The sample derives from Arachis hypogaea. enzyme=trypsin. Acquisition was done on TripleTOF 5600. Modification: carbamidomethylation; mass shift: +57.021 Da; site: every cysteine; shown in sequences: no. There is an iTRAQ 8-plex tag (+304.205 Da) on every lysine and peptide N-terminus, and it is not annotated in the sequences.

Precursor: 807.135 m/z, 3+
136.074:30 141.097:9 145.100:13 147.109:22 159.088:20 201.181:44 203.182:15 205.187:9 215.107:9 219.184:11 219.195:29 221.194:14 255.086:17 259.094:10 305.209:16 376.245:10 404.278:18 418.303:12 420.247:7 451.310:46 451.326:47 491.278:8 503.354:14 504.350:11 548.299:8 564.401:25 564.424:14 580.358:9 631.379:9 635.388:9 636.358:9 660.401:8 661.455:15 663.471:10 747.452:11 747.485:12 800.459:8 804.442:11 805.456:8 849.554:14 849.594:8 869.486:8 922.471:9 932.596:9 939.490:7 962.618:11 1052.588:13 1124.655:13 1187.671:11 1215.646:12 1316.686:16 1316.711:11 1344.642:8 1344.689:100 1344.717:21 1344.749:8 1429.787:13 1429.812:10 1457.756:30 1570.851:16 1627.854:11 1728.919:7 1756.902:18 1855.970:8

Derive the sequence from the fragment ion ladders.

The precursor ion at m/z 807.135 carries charge 3+, so its neutral mass is 2418.383 Da.

Here is the y series, read from the C-terminus and starting from water plus a proton (19.018):
y1 451.310: +432.292 = K(+304.21)
y2 564.401: +113.091 = L/I
y3 663.471: +99.070 = V
y 962.618: +299.147 = a gap that may be L/I + W (this step gives no order)
Interval from the last y ion to the full peptide (MH+): 1456.77 = an open gap

b ladder as read from the N-terminus, with a proton (1.007) as the base:
b 939.490: +938.483 = an open gap
b 1052.588: +113.098 = L/I
b 1215.646: +163.058 = Y
b 1344.689: +129.043 = E
b 1457.756: +113.067 = L/I
b 1570.851: +113.095 = L/I
b 1627.854: +57.003 = G
b 1756.902: +129.048 = E
b 1855.970: +99.068 = V
MH+ - H2O - last b ion: 545.41 = an open gap

Together the steps give [938.483 Da]LYELLGEVLK, with each open stretch written as its mass. Mass does not tell L from I, so L stands for either.

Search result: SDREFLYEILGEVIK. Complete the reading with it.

[+304.2054]-SDREF weighs 938.476, for the gap of 938.483.
Total: 2418.362 Da calculated, 2418.383 Da from the precursor.

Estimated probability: 99%
Fragment assignments: 136.074 Imm-Y, 451.310 y1, 564.401 y2, 635.388 a3, 663.471 y3, 922.471 b5-NH3, 939.490 b5, 962.618 y6, 1052.588 b6, 1215.646 b7, 1316.686 a8, 1344.689 b8, 1457.756 b9, 1570.851 b10, 1627.854 b11, 1728.919 a12, 1756.902 b12, 1855.970 b13